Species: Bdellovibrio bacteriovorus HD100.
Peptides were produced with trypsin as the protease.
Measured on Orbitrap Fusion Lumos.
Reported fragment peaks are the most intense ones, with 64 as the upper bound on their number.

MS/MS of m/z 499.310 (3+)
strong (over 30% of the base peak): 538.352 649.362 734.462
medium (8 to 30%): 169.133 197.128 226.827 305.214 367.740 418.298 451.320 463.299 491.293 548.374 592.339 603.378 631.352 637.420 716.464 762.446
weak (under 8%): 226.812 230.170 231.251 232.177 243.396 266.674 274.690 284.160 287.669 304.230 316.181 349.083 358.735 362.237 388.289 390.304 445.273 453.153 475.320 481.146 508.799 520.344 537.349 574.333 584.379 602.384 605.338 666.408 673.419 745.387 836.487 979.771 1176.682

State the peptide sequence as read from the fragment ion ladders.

Neutral precursor mass: 1494.908 Da, from m/z 499.310 at charge 3+.

Start at 19.018 (water plus a proton) and follow the y series from the C-terminus:
y1 451.320: +432.302 = K(+304.21)
y2 538.352: +87.032 = S
y3 637.420: +99.068 = V
Intact peptide (MH+) less the final y ion: 858.50 = unidentified residues

b-ion ladder, read starting at the N-terminus, from a single proton (1.007):
b1 491.293: +490.286 = W with the terminal +304.21
b2 592.339: +101.046 = T
b3 649.362: +57.023 = G
b4 762.446: +113.084 = L/I

Given the precursor mass, the b ion at 762.446 and the y ion at 637.420 break bonds that are 97.06 apart: P

The assignment is [+304.2071]-WTGIPVSK[+304.2071], and calculation gives its mass as 1494.906 Da. The mass differences alone cannot distinguish L from I.

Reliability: 99%
Identified fragments:
internal PV-CO	169.133
internal PV	197.128
internal PVS	284.160
tag ion	305.214
y4-H2O++	358.735
y4++	367.740
y1	451.320
a1	463.299
b1	491.293
y2-H2O	520.344
y2	538.352
b2-H2O	574.333
b2	592.339
b3-H2O	631.352
y3	637.420
b3	649.362
y4-H2O	716.464
b4	762.446